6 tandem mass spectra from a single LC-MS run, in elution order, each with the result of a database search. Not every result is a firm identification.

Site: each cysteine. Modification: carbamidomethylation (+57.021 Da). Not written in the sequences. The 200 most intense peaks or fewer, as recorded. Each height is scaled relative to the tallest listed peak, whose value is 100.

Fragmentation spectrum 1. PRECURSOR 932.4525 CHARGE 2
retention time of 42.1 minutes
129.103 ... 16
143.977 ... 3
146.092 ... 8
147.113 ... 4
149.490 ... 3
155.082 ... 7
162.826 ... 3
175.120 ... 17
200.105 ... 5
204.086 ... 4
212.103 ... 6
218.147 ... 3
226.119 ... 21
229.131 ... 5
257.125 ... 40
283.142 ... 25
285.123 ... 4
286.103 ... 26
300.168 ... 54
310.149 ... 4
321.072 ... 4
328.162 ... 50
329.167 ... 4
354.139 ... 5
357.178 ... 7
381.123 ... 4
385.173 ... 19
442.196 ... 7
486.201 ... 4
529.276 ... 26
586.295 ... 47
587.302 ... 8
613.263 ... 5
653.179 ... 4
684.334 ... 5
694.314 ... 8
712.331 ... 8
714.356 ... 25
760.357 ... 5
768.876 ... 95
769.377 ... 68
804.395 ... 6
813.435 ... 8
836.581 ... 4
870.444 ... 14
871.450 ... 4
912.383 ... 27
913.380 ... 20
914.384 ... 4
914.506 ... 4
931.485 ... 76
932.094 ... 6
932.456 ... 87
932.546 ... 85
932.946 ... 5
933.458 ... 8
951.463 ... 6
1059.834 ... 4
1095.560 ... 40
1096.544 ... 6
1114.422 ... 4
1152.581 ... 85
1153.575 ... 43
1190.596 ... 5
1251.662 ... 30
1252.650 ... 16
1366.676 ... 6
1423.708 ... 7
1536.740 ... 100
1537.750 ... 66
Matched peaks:
155.082: internal GP
175.120: y1
200.105: b3
226.119: internal PQ
229.131: y2-NH3
257.125: b4
283.142: internal GPQ
286.103: internal P[+15.9949]GD
300.168: a5
310.149: b5-H2O
328.162: b5
329.167: b5 13C
385.173: internal P[+15.9949]GDV
442.196: internal P[+15.9949]GDVG
529.276: y5
586.295: y6
587.302: y6 13C
613.263: b8
684.334: a9
694.314: b9-H2O
712.331: b9
714.356: y7
760.357: y16-NH3++
768.876: y16++
769.377: y16++ 13C
804.395: y17++
813.435: y8
870.444: y9
871.450: y9 13C
932.456: precursor++
1095.560: y11
1152.581: y12
1153.575: y12 13C
1251.662: y13
1366.676: y14
1423.708: y15
1536.740: y16
1537.750: y16 13C
Candidate sequences:
  GAAGAP[+15.9949]GDVGPQGVQGP[+15.9949]P[+15.9949]GAR - 75%

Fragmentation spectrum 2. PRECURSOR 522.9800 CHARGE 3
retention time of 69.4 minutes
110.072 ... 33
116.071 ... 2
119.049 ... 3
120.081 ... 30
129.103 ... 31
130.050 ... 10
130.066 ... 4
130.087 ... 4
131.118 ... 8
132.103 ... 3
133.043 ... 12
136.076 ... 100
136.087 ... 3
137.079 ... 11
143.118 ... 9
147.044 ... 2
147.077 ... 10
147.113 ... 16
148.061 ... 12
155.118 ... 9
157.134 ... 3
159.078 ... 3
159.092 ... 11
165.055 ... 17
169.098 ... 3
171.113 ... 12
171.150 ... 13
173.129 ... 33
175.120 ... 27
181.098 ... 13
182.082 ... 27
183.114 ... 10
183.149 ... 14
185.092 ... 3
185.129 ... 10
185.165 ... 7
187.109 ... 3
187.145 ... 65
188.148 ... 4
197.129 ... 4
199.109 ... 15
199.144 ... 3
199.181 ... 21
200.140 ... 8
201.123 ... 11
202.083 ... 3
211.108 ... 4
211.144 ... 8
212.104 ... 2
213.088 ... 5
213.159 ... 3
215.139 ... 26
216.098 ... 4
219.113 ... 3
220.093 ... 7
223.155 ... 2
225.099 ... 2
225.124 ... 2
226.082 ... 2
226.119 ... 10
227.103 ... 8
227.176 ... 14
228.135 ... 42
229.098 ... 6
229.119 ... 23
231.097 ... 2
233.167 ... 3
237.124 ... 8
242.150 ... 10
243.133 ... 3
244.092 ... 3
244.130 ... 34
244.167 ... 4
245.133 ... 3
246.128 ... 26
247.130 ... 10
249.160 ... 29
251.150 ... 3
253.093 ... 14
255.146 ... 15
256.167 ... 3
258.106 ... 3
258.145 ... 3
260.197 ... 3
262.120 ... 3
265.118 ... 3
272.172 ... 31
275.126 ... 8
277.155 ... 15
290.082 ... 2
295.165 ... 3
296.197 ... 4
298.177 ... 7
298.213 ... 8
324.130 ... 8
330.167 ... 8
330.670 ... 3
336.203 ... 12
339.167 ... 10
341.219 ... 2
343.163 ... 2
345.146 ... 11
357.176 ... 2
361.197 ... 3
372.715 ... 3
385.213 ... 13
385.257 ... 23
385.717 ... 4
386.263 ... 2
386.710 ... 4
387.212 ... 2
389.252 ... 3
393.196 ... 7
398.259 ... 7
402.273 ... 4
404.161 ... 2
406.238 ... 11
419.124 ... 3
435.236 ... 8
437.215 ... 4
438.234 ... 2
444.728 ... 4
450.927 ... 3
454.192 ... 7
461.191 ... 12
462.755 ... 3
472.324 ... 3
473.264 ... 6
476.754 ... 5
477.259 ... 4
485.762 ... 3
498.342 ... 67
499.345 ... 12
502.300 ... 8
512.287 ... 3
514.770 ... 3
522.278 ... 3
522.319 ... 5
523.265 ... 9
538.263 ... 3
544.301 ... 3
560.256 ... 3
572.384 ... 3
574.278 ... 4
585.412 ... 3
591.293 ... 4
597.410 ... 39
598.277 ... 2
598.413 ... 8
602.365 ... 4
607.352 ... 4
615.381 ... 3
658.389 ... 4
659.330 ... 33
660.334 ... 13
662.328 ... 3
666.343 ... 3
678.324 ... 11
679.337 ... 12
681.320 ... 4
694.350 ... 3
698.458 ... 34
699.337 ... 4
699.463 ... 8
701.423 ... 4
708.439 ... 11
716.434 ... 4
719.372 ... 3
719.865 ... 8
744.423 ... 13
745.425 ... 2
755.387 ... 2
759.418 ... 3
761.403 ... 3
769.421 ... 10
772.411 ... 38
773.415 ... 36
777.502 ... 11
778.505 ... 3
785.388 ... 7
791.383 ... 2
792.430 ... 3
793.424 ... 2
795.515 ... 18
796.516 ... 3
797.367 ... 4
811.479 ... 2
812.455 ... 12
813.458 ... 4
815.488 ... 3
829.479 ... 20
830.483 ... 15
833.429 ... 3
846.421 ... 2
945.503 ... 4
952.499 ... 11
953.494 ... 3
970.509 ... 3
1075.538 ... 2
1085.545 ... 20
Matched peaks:
110.072: Imm-H
171.150: a2
175.120: y1
199.144: b2
255.146: y2-NH3
272.172: y2
298.177: internal PTV
324.130: internal HAD
330.167: b6++
330.670: b6++ 13C
336.203: b3
341.219: y6-NH3++
385.257: y3
386.263: y3 13C
386.710: b7++
387.212: b7++ 13C
389.252: y7-H2O++
398.259: y7++
435.236: b8++
437.215: internal HADL
461.191: internal HHAD
473.264: b4
476.754: b9-H2O++
477.259: b9-H2O++ 13C
485.762: b9++
498.342: y4
499.345: y4 13C
544.301: b5
597.410: y5
598.413: y5 13C
607.352: y11-H2O++
659.330: b6
660.334: b6 13C
698.458: y6
699.463: y6 13C
744.423: a7
745.425: a7 13C
772.411: b7
773.415: b7 13C
777.502: y7-H2O
778.505: y7-H2O 13C
795.515: y7
796.516: y7 13C
952.499: b9-H2O
970.509: b9
Candidate sequences:
  VVHHADLPTVIIPR - 99%

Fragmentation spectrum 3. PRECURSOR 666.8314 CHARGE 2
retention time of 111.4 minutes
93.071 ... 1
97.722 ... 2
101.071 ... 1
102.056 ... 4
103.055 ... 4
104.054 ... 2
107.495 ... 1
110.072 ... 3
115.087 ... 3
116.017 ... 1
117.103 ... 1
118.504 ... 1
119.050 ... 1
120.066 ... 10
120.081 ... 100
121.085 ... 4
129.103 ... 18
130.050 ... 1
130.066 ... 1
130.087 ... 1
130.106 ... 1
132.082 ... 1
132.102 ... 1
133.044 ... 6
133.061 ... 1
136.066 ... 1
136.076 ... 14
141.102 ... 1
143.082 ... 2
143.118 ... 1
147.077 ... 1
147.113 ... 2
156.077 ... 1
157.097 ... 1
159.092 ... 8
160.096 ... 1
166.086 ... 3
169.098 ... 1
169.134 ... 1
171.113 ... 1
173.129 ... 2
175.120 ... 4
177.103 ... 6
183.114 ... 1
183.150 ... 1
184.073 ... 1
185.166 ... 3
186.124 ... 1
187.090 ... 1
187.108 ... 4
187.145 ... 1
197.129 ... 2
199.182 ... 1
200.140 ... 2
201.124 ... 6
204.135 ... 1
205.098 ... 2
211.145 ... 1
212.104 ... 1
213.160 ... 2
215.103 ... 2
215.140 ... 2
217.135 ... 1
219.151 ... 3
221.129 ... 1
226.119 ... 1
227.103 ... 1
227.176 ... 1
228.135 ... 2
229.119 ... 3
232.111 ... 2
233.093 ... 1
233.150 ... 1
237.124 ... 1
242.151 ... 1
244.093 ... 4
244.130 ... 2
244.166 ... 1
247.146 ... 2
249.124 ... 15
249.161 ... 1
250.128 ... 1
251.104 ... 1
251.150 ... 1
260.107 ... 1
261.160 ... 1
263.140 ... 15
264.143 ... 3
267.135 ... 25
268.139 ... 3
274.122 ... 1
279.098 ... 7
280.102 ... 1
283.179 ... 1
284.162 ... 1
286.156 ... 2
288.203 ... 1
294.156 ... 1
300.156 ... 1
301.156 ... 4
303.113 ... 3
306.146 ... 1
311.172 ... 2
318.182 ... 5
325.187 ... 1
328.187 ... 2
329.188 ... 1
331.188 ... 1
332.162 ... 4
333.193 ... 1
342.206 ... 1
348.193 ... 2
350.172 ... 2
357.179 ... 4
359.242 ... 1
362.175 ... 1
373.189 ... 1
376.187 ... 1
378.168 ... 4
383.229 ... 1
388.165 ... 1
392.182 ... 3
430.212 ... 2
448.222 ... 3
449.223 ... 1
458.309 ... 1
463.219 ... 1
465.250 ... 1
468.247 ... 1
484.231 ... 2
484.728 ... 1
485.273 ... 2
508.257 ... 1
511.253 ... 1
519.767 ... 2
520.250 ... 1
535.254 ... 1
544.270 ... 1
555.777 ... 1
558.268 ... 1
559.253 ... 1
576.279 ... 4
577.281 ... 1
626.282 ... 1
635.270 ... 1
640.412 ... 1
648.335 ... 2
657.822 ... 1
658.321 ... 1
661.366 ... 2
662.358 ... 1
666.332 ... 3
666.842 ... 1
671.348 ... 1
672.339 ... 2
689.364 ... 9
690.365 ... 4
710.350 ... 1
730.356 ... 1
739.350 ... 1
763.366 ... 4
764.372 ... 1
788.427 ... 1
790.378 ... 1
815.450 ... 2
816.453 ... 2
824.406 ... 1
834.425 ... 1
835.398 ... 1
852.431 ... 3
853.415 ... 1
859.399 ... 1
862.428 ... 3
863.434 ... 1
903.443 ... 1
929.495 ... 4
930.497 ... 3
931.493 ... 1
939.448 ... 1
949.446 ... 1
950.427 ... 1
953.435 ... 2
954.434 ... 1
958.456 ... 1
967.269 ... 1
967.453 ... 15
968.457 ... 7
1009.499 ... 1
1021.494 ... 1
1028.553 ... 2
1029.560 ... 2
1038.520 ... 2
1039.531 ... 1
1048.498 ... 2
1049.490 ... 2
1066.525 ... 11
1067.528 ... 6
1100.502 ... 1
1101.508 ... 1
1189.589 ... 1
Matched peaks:
101.071: Imm-Q
102.056: y1-H2O
120.066: y1
120.081: Imm-F
121.085: Imm-F 13C
136.076: Imm-Y
177.103: a2
187.090: b2-H2O
187.108: internal DV-CO
205.098: b2
215.103: internal DV
219.151: internal VF-CO
242.151: internal QI
244.093: internal DQ
244.130: internal KD
247.146: internal VF
249.124: y2-H2O
250.128: y2-H2O 13C
251.104: internal YD-CO
267.135: y2
268.139: y2 13C
279.098: internal YD
280.102: internal YD 13C
333.193: b3
348.193: y3-H2O
357.179: internal DQI
362.175: internal DVF
378.168: internal YDV
392.182: internal IYD
430.212: b4-H2O
448.222: b4
449.223: b4 13C
463.219: y4-H2O
484.231: b8++
485.273: internal KDQI
555.777: y9-H2O++
558.268: b5-H2O
559.253: b5-NH3
576.279: b5
577.281: b5 13C
626.282: y5-H2O
657.822: precursor-H2O++
658.321: precursor-H2O++ 13C
661.366: a6
671.348: b6-H2O
672.339: b6-NH3
689.364: b6
690.365: b6 13C
834.425: b7-H2O
835.398: b7-NH3
852.431: b7
949.446: b8-H2O
950.427: b8-NH3
967.453: b8
968.457: b8 13C
1049.490: b9-NH3
1066.525: b9
1067.528: b9 13C
Candidate sequences:
  GFKDQIYDVFT - 99%

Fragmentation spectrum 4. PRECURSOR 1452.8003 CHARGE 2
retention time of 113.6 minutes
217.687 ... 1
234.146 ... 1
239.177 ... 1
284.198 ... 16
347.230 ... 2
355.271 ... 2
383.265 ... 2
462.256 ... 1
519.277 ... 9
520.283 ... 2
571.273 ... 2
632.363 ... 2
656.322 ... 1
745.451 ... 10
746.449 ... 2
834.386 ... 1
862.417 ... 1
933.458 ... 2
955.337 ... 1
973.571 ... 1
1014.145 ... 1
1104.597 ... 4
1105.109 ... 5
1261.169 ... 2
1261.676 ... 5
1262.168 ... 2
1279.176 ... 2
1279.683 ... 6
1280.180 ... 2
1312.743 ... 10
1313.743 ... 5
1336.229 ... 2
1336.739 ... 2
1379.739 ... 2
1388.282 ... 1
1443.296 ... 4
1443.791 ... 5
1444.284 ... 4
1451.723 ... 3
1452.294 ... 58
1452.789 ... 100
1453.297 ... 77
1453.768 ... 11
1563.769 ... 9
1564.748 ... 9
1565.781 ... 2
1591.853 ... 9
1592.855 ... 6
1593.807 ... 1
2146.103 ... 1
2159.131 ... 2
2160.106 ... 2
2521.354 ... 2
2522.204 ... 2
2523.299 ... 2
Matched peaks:
234.146: y2
284.198: b3
347.230: y3
355.271: a4
383.265: b4
462.256: y4
519.277: y5
520.283: y5 13C
571.273: internal PTDEK
632.363: y6
745.451: y7
746.449: y7 13C
973.571: y9
1104.597: y20++
1261.169: y23++
1261.676: y23++ 13C
1262.168: y23++ 13C2
1279.176: b24++
1279.683: b24++ 13C
1280.180: b24++ 13C2
1312.743: y12
1313.743: y12 13C
1443.296: precursor-H2O++
1443.791: precursor-H2O++ 13C
1444.284: precursor-H2O++ 13C2
1452.294: precursor++
1452.789: precursor++ 13C
1453.297: precursor++ 13C2
1591.853: b15
1592.855: b15 13C
2159.131: b20
2521.354: y23
Candidate sequences:
  VAIVPTDEKGNPVRDPIELDLIGDISK picked at isotope +1 - 90%

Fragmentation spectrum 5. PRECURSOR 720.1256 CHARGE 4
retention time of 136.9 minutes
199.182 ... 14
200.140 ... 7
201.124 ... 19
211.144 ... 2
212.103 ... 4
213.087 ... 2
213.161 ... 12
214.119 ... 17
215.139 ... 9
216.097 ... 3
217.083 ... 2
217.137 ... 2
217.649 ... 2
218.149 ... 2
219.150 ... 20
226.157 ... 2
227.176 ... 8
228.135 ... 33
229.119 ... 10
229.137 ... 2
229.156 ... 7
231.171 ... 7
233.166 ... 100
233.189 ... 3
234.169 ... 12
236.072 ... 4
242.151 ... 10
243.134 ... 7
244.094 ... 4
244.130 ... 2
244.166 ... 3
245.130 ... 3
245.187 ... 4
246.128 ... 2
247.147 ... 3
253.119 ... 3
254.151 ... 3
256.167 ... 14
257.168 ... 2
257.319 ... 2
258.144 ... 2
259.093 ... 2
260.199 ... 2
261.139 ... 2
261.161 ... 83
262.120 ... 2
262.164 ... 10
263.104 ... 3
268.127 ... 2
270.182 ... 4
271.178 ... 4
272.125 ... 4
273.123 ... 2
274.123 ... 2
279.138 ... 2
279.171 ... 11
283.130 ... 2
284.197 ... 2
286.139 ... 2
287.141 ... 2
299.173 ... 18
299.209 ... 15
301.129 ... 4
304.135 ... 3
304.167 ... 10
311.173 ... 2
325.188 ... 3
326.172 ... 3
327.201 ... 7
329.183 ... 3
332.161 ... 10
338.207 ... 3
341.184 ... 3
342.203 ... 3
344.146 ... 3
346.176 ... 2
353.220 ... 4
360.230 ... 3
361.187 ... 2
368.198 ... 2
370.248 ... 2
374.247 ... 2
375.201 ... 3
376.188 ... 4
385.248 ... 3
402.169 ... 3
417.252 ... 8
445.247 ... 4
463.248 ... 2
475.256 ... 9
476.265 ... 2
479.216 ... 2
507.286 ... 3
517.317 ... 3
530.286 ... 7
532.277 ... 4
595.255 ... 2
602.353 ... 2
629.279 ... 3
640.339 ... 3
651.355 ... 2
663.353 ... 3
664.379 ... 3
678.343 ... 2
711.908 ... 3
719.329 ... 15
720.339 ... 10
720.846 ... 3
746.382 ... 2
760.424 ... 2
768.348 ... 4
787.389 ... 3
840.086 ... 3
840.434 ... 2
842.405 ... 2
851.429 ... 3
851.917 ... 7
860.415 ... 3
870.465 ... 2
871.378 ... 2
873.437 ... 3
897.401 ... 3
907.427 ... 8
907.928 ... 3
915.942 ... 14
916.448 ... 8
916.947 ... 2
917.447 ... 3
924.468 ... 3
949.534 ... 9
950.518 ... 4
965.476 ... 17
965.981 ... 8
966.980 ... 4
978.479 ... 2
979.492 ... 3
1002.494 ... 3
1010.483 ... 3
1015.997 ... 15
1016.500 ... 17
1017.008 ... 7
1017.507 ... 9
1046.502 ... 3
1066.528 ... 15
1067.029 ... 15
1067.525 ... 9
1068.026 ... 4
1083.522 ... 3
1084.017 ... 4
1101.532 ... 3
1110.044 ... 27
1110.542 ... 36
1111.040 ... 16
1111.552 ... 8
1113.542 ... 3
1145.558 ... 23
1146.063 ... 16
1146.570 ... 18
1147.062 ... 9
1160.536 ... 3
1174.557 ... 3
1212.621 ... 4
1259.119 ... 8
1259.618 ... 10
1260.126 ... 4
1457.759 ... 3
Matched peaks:
201.124: internal TV
214.119: internal VGG
219.150: internal FV-CO
228.135: internal GGL
229.119: internal VE
229.137: internal GGL 13C
233.166: a2
234.169: a2 13C
242.151: internal GLA
246.128: internal LC-CO
247.147: internal FV
258.144: internal KE
259.093: internal EE
261.161: b2
262.120: internal FN
262.164: b2 13C
274.123: internal LC
299.173: internal GGLA
304.167: internal FVG
327.201: internal VGGL
329.183: internal GLAS
360.230: b3
361.187: internal FVGG
417.252: b4
463.248: y3
663.353: y5
842.405: y13-H2O++
851.429: y13++
907.427: y14-NH3++
907.928: y14-NH3++ 13C
915.942: y14++
916.448: y14++ 13C
916.947: y14++ 13C2
917.447: y14++ 13C3
924.468: y7
965.476: y15++
965.981: y15++ 13C
1015.997: y16++
1016.500: y16++ 13C
1017.008: y16++ 13C2
1017.507: y16++ 13C3
1066.528: y17++
1067.029: y17++ 13C
1067.525: y17++ 13C2
1068.026: y17++ 13C3
1101.532: y18-NH3++
1110.044: y18++
1110.542: y18++ 13C
1111.040: y18++ 13C2
1145.558: y19++
1146.063: y19++ 13C
1146.570: y19++ 13C2
1147.062: y19++ 13C3
1259.119: y22++
1259.618: y22++ 13C
1260.126: y22++ 13C2
1457.759: y11
Candidate sequences:
  IFVGGLASTTVEEDIKEYFNSLCRK picked at isotope +1 - 99%

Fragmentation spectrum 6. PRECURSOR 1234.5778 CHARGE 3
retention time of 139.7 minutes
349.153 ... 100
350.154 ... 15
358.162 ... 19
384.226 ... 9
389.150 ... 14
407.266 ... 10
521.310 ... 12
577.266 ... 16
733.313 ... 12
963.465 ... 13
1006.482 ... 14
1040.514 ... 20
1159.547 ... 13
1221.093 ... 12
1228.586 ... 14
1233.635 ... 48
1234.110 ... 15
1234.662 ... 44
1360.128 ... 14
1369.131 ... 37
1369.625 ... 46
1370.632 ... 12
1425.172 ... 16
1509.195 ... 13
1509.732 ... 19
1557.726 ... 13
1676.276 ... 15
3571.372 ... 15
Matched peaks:
349.153: b3
350.154: b3 13C
389.150: internal LDC
407.266: y3
521.310: y4
577.266: b5
963.465: b8
1040.514: y8
1360.128: y25-H2O++
1369.131: y25++
1369.625: y25++ 13C
1557.726: y13
1676.276: y30++
Candidate sequences:
  YGQLDCLINN[+0.9840]AGTHPDATSIDDTSVQDFENLFK picked at isotope +2 - 25%
  YGQLDCLIN[+0.9840]NAGTHPDATSIDDTSVQDFENLFK picked at isotope +2 - 25%
  YGQLDCLINNAGTHPDATSIDDTSVQDFENLFK picked at isotope +3 - 10%

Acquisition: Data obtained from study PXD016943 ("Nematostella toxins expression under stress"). Sample source (organism): Nematostella vectensis. Sample details: material: whole polyps (3 females pooled); strain: North Carolina population; treatment: control (20 °C, normal conditions). Protease used: trypsin. How were the spectra acquired? On Q Exactive, using HCD.